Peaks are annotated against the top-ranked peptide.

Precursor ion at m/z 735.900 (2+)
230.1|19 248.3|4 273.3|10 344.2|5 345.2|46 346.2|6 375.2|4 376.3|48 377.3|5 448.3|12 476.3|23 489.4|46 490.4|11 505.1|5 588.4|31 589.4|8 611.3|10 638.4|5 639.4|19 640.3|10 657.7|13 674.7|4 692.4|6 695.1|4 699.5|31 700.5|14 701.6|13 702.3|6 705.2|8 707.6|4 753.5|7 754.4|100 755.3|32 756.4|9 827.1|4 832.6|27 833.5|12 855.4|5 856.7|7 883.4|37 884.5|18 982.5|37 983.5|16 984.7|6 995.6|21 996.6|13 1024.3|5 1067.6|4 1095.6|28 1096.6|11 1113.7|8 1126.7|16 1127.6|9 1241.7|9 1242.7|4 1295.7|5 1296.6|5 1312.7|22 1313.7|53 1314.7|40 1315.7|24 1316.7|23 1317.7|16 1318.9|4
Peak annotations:
- 376.3: y(1) +K[TMT6plex]
- 489.4: y(2) +L
- 588.4: y(3) +V
- 832.6: y(5) +DE
- 995.6: y(6) +Y
- 1126.7: y(7) +M
- 345.2: b(1) +[TMT6plex]-D
- 476.3: b(2) +M
- 639.4: b(3) +Y
- 754.4: b(4) +D
- 883.4: b(5) +E
- 982.5: b(6) +V
- 1095.6: b(7) +L
- 448.3: a(2)
- 611.3: a(3)
- 855.4: a(5)
- 1067.6: a(7)
- 377.3: y(1) isotope
- 490.4: y(2) isotope
- 589.4: y(3) isotope
- 640.3: b(3) isotope
- 755.3: b(4) isotope
- 833.5: y(5) isotope
- 884.5: b(5) isotope
- 983.5: b(6) isotope
- 996.6: y(6) isotope
- 1096.6: b(7) isotope
- 1127.6: y(7) isotope
Hits:
1. [TMT6plex]-DMYDEVLK[TMT6plex] (99%)
Modified residues: a TMT 6/10/11-plex tag on the N-terminus and a TMT 6/10/11-plex tag on K8
Backbone bonds with an ion: 7 of 7
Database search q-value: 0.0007
Neutral mass: 1469.785 Da
Order taken from the database: none

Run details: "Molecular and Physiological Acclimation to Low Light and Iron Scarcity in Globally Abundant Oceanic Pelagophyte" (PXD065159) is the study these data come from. Sample from Pelagomonas calceolata. Experimental condition: strain: CCMP1756; material: cells; medium: Aquil synthetic seawater; mixed conditions: iron replete, deplete and resupply at high and low light, day and night, plus pooled reference; fraction: 3. The protease used was trypsin. For these measurements the instrument was LTQ Orbitrap Velos and fragmentation was done by CID. The fragment scans are low resolution (about ±0.5 m/z).